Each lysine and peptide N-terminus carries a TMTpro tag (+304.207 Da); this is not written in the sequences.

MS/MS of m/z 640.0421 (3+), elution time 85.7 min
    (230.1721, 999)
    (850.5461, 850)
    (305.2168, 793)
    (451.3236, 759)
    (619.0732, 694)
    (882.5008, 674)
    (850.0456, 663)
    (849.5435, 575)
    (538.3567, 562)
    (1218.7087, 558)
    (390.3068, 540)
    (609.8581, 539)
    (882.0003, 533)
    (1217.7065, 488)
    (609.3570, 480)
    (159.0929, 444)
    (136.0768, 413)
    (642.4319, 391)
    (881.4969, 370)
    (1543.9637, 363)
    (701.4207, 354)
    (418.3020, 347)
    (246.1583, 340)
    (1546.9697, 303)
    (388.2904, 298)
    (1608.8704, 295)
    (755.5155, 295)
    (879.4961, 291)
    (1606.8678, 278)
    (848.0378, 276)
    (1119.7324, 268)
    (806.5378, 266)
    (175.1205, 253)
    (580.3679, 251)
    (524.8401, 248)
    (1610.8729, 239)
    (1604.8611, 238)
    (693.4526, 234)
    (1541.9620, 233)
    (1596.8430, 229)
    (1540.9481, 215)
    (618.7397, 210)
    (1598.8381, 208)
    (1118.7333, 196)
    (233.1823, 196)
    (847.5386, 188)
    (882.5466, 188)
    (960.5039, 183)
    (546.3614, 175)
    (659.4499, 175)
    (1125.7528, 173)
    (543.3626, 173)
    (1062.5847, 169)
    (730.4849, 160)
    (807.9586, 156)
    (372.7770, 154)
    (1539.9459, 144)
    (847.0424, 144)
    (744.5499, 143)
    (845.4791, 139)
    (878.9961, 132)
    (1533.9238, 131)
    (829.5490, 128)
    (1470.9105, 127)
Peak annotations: 136.0768 (immonium Y), 159.0929 (immonium W), 305.2168 (intact tag), 451.3236 (y1+), 538.3567 (y2+), 543.3626 (b2-NH3+), 609.3570 (b8++), 609.8581 (b8++ isotope), 642.4319 (b3-NH3+), 701.4207 (y3+), 755.5155 (b4-NH3+), 960.5039 (y6+), 1217.7065 (b8+), 1218.7087 (b8+ isotope)
Top candidate: RVVLWGSDYSK (0.90)
Modified residues: only the fixed ones; Molecular formula: C76[13C]14H142N18[15N]4O23; Monoisotopic mass: 1917.0969 Da; Error: +3.9 ppm; Intensity explained: 30%; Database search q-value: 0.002; Species: Mus musculus; Observed mass: 1917.104 Da

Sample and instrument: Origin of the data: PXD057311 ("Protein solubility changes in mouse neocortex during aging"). Biological source: Mus musculus. Enzymatic digestion was performed using trypsin. Spectra were recorded on Orbitrap Exploris 480 using HCD fragmentation.